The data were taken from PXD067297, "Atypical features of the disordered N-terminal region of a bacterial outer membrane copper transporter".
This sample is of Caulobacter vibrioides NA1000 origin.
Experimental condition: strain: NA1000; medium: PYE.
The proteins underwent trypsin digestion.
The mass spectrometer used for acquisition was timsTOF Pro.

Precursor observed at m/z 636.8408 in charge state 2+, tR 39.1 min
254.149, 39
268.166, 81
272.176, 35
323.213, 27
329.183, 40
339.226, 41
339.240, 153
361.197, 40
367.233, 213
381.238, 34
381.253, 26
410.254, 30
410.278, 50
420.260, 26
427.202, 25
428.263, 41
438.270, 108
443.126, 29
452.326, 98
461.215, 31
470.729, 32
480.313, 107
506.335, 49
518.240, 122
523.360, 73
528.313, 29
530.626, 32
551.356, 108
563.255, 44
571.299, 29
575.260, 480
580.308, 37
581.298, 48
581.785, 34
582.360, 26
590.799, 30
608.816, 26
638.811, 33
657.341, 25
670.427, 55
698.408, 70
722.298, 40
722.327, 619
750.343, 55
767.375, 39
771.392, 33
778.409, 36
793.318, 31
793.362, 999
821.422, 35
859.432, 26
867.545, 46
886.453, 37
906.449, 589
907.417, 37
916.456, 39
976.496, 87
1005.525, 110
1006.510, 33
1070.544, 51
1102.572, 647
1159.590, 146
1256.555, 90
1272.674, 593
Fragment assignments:
  461.22 y_4
  518.24 y_5
  575.26 y_6
  722.33 y_7
  793.36 y_8
  906.45 y_9
  1005.53 y_10
  1102.57 y_11
  1159.59 y_12
  580.31 y_12++
  268.17 b_3
  367.23 b_4
  480.31 b_5
  551.36 b_6
  339.24 a_4
  452.33 a_5
  523.36 a_6
  1272.67 precursor
  254.15 int. GPV
Best candidate: IGPVLAFGGPC[+57.0215]GK
Confidence: secure, 99%
Modified residues: carbamidomethylation on C11 | Share of listed intensity explained: 74% | Cleavages seen: 9 of 12 | Order not shown by the fragments: P10-K13